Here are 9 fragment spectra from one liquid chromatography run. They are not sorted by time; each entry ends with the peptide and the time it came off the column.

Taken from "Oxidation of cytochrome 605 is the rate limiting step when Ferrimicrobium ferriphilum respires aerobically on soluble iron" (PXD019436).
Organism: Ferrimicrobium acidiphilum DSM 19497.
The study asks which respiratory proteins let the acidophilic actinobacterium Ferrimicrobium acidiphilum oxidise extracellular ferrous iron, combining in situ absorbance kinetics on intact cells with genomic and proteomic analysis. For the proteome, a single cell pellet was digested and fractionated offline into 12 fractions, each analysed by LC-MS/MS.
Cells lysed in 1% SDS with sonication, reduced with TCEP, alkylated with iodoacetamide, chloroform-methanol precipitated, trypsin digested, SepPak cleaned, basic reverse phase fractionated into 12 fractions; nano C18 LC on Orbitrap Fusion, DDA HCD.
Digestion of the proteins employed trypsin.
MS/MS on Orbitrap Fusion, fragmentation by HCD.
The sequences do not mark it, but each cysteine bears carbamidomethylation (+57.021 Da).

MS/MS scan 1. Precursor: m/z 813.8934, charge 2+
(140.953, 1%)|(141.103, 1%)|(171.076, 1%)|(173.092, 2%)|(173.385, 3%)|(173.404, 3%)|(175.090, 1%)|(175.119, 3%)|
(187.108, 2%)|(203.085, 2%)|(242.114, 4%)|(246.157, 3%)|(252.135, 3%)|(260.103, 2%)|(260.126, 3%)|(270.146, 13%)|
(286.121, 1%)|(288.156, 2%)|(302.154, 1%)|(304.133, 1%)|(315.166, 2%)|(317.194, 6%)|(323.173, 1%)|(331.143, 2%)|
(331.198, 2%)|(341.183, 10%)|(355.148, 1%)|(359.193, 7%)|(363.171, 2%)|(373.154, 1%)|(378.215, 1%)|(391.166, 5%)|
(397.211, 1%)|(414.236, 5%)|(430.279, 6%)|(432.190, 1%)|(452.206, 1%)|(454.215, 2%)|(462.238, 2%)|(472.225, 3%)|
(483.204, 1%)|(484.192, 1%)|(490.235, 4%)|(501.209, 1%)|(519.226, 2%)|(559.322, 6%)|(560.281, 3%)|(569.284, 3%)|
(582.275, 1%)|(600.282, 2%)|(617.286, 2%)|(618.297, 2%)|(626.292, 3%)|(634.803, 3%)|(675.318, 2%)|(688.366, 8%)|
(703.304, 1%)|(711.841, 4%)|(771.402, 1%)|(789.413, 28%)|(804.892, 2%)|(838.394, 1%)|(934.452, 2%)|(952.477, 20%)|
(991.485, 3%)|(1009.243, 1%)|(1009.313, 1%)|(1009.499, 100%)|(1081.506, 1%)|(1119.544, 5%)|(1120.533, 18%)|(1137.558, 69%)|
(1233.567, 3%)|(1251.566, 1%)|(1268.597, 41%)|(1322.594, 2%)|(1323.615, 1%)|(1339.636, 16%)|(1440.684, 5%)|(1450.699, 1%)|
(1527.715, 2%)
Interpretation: VSTAMQGYTEELAAR - 0.99
Assignments: 173.092 (internal TA) | 175.090 (internal AM-CO) | 175.119 (y(1)) | 187.108 (b(2)) | 203.085 (internal AM) | 242.114 (internal STA-H2O) | 246.157 (y(2)) | 260.126 (internal STA) | 270.146 (b(3)-H2O) | 286.121 (internal TAM-H2O) | 288.156 (b(3)) | 304.133 (internal TAM) | 317.194 (y(3)) | 331.143 (internal AMQ) | 331.198 (a(4)) | 341.183 (b(4)-H2O) | 359.193 (b(4)) | 391.166 (internal STAM) | 430.279 (y(4)) | 432.190 (internal TAMQ) | 462.238 (a(5)) | 472.225 (b(5)-H2O) | 490.235 (b(5)) | 559.322 (y(5)) | 560.281 (y(10)-H2O++) | 569.284 (y(10)++) | 600.282 (b(6)-H2O) | 618.297 (b(6)) | 626.292 (y(11)-NH3++) | 634.803 (y(11)++) | 675.318 (b(7)) | 688.366 (y(6)) | 711.841 (y(13)-H2O++) | 771.402 (y(7)-H2O) | 789.413 (y(7)) | 804.892 (precursor-H2O++) | 952.477 (y(8)) | 991.485 (y(9)-H2O) | 1009.499 (y(9)) | 1119.544 (y(10)-H2O) | 1120.533 (y(10)-NH3) | 1137.558 (y(10)) | 1251.566 (y(11)-NH3) | 1268.597 (y(11)) | 1339.636 (y(12)) | 1440.684 (y(13)) | 1527.715 (y(14))
Eluted at 30.1 min

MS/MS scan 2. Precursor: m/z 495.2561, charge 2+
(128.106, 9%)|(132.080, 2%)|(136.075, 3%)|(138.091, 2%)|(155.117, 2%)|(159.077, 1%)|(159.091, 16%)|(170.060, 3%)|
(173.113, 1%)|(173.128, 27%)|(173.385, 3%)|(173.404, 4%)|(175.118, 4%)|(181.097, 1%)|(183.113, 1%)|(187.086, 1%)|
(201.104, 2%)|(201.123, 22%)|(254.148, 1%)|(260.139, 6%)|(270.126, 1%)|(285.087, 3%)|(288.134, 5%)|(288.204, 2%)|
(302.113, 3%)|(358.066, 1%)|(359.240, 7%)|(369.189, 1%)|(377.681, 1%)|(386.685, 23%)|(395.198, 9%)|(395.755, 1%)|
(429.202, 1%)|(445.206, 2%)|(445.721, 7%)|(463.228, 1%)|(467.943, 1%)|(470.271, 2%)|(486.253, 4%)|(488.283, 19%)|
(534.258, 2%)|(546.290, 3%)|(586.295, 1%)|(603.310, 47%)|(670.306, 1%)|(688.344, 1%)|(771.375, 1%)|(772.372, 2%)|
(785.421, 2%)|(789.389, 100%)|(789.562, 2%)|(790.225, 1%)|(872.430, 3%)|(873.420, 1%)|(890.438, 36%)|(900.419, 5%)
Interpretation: VTWDEALR - 0.99
Assignments: 159.091 (imm(W)) | 173.128 (a(2)) | 175.118 (y(1)) | 183.113 (b(2)-H2O) | 201.123 (b(2)) | 260.139 (internal TW-CO) | 270.126 (internal TW-H2O) | 288.134 (internal TW) | 288.204 (y(2)) | 302.113 (internal WD) | 359.240 (y(3)) | 369.189 (b(3)-H2O) | 386.685 (y(6)-NH3++) | 395.198 (y(6)++) | 445.721 (y(7)++) | 470.271 (y(4)-H2O) | 486.253 (precursor-H2O++) | 488.283 (y(4)) | 603.310 (y(5)) | 771.375 (y(6)-H2O) | 789.389 (y(6)) | 872.430 (y(7)-H2O) | 890.438 (y(7))
Eluted at 30.1 min

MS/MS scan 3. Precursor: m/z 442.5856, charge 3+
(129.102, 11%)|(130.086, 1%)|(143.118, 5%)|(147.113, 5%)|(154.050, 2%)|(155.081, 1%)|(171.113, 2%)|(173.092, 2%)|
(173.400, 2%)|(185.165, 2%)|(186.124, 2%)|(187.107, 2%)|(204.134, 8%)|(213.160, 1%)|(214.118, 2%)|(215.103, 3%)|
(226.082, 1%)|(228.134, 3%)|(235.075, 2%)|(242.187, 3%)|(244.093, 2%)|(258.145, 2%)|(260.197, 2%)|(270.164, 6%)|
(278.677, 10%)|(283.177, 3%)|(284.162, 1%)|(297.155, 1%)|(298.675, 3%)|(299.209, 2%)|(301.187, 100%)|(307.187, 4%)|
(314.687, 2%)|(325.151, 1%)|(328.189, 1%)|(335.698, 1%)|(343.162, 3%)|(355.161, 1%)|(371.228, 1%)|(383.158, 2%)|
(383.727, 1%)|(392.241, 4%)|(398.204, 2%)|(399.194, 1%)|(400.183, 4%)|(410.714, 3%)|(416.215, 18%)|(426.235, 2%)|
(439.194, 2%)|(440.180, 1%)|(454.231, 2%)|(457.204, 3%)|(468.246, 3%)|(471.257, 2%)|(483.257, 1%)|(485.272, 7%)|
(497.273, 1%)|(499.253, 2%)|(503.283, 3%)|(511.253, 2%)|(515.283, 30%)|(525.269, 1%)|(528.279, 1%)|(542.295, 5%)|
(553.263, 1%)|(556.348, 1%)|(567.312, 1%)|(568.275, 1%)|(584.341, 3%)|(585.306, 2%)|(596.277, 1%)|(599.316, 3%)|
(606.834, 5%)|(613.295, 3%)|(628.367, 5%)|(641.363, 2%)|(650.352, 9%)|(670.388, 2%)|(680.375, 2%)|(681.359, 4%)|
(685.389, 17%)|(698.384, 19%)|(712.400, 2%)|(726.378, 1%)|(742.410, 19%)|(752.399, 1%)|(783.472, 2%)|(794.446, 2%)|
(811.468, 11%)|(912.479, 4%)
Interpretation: IKENVGGLVDPGK - 0.99
Assignments: 129.102 (y(1)-H2O) | 130.086 (y(1)-NH3) | 143.118 (internal GL-CO) | 147.113 (y(1)) | 155.081 (internal PG) | 171.113 (internal GL) | 185.165 (internal LV-CO) | 186.124 (y(2)-H2O) | 187.107 (y(2)-NH3) | 204.134 (y(2)) | 213.160 (internal LV) | 214.118 (internal NV) | 215.103 (internal VD) | 226.082 (internal EN-H2O) | 228.134 (internal GGL) | 242.187 (b(2)) | 244.093 (internal EN) | 258.145 (y(5)++) | 283.177 (y(3)-H2O) | 284.162 (y(3)-NH3) | 301.187 (y(3)) | 314.687 (y(6)++) | 325.151 (internal ENV-H2O) | 328.189 (internal LVD) | 343.162 (internal ENV) | 371.228 (b(3)) | 398.204 (y(4)-H2O) | 400.183 (internal ENVG) | 416.215 (y(4)) | 468.246 (b(4)-NH3) | 471.257 (internal KENV) | 485.272 (b(4)) | 497.273 (y(5)-H2O) | 515.283 (y(5)) | 556.348 (a(5)) | 567.312 (b(5)-NH3) | 584.341 (b(5)) | 606.834 (y(12)++) | 628.367 (y(6)) | 641.363 (b(6)) | 670.388 (a(7)) | 680.375 (b(7)-H2O) | 681.359 (b(7)-NH3) | 685.389 (y(7)) | 698.384 (b(7)) | 742.410 (y(8)) | 783.472 (a(8)) | 794.446 (b(8)-NH3) | 811.468 (b(8))
Eluted at 23.2 min

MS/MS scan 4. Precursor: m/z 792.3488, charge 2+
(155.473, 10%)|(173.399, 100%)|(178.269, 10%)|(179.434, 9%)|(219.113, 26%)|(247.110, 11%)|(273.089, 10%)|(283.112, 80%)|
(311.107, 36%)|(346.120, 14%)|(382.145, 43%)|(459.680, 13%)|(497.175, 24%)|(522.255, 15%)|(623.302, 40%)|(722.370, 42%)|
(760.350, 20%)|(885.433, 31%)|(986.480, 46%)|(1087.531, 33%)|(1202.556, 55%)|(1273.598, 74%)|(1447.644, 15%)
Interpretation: M[Oxidation]YADTTYVTNSSSK - 0.99
Assignments: 247.110 (b(2)-CH4SO) | 283.112 (a(2)) | 311.107 (b(2)) | 382.145 (b(3)) | 497.175 (b(4)) | 522.255 (y(5)) | 623.302 (y(6)) | 722.370 (y(7)) | 760.350 (precursor-CH4SO++) | 885.433 (y(8)) | 986.480 (y(9)) | 1087.531 (y(10)) | 1202.556 (y(11)) | 1273.598 (y(12))
Eluted at 22.0 min

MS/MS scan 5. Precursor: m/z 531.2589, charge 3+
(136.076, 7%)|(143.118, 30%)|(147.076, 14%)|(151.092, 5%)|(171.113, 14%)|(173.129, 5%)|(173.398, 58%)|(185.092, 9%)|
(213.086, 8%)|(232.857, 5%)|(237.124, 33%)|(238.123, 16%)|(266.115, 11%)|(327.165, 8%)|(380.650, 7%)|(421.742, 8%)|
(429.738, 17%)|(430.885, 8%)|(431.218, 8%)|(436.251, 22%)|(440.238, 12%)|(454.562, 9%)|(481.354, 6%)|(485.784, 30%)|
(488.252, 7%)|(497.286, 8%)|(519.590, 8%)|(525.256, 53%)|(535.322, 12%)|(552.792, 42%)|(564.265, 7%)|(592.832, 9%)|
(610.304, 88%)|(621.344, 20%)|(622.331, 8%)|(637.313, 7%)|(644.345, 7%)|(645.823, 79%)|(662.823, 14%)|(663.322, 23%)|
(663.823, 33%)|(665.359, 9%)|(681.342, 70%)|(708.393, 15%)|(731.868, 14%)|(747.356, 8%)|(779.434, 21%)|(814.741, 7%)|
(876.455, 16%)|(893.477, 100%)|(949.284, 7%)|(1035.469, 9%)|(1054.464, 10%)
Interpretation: ETAADFDRFVHQR - 0.99
Assignments: 213.086 (b(2)-H2O) | 421.742 (y(6)++) | 430.885 (y(10)+++) | 431.218 (y(10)+++ M+1) | 440.238 (y(3)) | 454.562 (y(11)+++) | 525.256 (precursor-H2O+++) | 552.792 (y(8)++) | 610.304 (y(9)++) | 637.313 (y(10)-NH3++) | 645.823 (y(10)++) | 681.342 (y(11)++) | 731.868 (y(12)++)
Eluted at 26.5 min

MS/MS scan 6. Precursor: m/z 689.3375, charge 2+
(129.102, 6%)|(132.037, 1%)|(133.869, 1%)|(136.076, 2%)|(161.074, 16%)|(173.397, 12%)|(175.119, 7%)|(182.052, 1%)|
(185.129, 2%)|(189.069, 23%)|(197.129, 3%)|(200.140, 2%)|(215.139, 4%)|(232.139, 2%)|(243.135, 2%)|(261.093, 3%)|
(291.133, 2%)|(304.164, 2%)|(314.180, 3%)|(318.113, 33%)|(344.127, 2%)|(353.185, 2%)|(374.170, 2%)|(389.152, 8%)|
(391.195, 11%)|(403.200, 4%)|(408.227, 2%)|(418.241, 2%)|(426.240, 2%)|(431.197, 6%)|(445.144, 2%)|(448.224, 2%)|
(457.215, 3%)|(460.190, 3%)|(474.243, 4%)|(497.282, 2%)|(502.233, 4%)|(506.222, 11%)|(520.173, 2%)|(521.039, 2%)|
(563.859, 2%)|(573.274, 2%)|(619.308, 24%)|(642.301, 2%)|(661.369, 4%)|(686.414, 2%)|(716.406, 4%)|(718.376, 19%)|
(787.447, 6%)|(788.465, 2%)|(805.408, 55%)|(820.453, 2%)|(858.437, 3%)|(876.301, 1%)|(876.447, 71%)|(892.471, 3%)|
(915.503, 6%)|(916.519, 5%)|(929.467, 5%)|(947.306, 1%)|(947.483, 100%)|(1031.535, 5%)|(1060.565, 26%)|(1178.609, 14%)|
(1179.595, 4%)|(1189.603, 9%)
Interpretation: GMEIAASVIDSER - 0.99
Assignments: 161.074 (a(2)) | 175.119 (y(1)) | 185.129 (internal IA) | 189.069 (b(2)) | 215.139 (internal EI-CO) | 243.135 (internal EI) | 261.093 (internal ME) | 304.164 (y(2)) | 318.113 (b(3)) | 374.170 (y(3)-NH3) | 391.195 (y(3)) | 403.200 (a(4)) | 431.197 (b(4)) | 474.243 (y(9)++) | 502.233 (b(5)) | 506.222 (y(4)) | 573.274 (b(6)) | 619.308 (y(5)) | 642.301 (b(7)-H2O) | 718.376 (y(6)) | 805.408 (y(7)) | 858.437 (y(8)-H2O) | 876.447 (y(8)) | 929.467 (y(9)-H2O) | 947.483 (y(9)) | 1060.565 (y(10)) | 1189.603 (y(11))
Eluted at 31.8 min

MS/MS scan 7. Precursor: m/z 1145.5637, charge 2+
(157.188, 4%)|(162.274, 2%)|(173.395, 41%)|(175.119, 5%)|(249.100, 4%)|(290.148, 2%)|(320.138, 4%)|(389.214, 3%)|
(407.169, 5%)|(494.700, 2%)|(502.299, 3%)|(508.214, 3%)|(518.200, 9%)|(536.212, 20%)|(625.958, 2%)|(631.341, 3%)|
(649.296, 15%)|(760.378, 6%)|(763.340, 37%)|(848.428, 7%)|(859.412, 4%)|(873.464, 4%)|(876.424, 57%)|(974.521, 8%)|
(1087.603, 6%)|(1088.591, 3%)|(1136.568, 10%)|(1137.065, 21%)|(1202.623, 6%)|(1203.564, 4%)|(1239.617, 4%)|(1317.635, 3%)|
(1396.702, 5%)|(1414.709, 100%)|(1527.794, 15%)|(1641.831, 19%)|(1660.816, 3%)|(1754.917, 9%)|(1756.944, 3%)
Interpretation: [Gln->pyro-Glu]-QHASELNLPDDLTLEELVDR - 0.99
Assignments: 175.119 (y(1)) | 249.100 (b(2)) | 290.148 (y(2)) | 320.138 (b(3)) | 389.214 (y(3)) | 407.169 (b(4)) | 502.299 (y(4)) | 508.214 (a(5)) | 518.200 (b(5)-H2O) | 536.212 (b(5)) | 631.341 (y(5)) | 649.296 (b(6)) | 760.378 (y(6)) | 763.340 (b(7)) | 848.428 (a(8)) | 873.464 (y(7)) | 876.424 (b(8)) | 974.521 (y(8)) | 1087.603 (y(9)) | 1136.568 (precursor-H2O++) | 1137.065 (precursor-NH3++) | 1202.623 (y(10)) | 1396.702 (y(12)-H2O) | 1414.709 (y(12)) | 1527.794 (y(13)) | 1641.831 (y(14)) | 1754.917 (y(15))
Eluted at 43.9 min

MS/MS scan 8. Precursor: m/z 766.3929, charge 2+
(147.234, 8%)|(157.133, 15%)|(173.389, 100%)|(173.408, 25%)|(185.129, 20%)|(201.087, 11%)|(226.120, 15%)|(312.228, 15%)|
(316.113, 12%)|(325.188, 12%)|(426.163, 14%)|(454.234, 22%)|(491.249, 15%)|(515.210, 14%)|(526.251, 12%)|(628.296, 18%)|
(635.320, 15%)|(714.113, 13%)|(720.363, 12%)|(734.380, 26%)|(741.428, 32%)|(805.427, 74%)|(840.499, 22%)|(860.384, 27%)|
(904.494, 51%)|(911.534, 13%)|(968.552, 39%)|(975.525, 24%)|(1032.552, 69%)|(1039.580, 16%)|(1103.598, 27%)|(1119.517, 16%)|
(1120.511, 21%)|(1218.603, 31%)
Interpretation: IAEDAGAVAVM[Oxidation]ALER - 0.99
Assignments: 157.133 (a(2)) | 185.129 (b(2)) | 201.087 (internal AE) | 316.113 (internal AED) | 628.296 (b(7)) | 635.320 (y(5)) | 734.380 (y(6)) | 741.428 (y(7)-CH4SO) | 805.427 (y(7)) | 840.499 (y(8)-CH4SO) | 904.494 (y(8)) | 911.534 (y(9)-CH4SO) | 968.552 (y(10)-CH4SO) | 975.525 (y(9)) | 1032.552 (y(10)) | 1103.598 (y(11)) | 1218.603 (y(12))
Eluted at 33.3 min

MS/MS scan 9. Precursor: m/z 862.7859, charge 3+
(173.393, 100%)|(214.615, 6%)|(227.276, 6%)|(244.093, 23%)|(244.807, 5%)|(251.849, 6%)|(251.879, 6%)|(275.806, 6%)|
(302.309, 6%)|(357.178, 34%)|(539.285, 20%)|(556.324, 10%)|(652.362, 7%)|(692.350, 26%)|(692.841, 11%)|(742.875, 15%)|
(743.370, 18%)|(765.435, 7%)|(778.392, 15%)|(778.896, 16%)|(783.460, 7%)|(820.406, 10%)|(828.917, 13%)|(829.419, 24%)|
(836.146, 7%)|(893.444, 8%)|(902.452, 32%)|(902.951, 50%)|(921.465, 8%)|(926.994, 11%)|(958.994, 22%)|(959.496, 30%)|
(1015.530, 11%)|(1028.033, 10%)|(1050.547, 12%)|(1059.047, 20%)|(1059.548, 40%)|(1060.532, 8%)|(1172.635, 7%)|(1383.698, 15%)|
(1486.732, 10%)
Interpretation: DQLISILFTATPDLHAM[Oxidation]FPAAAAR - 0.99
Assignments: 244.093 (b(2)) | 357.178 (b(3)) | 539.285 (b(5)-H2O) | 556.324 (y(6)) | 652.362 (b(6)-H2O) | 692.350 (y(13)++) | 742.875 (y(14)++) | 743.370 (y(14)++ M+1) | 778.392 (y(15)++) | 778.896 (y(15)++ M+1) | 783.460 (b(7)) | 820.406 (y(16)-NH3++) | 828.917 (y(16)++) | 829.419 (y(16)++ M+1) | 893.444 (y(17)-H2O++) | 902.452 (y(17)++) | 902.951 (y(17)++ M+1) | 921.465 (y(9)) | 926.994 (y(18)-CH4SO++) | 958.994 (y(18)++) | 959.496 (y(18)++ M+1) | 1015.530 (y(19)++) | 1050.547 (y(20)-NH3++) | 1059.047 (y(20)++) | 1059.548 (y(20)++ M+1) | 1383.698 (y(13))
Eluted at 45.9 min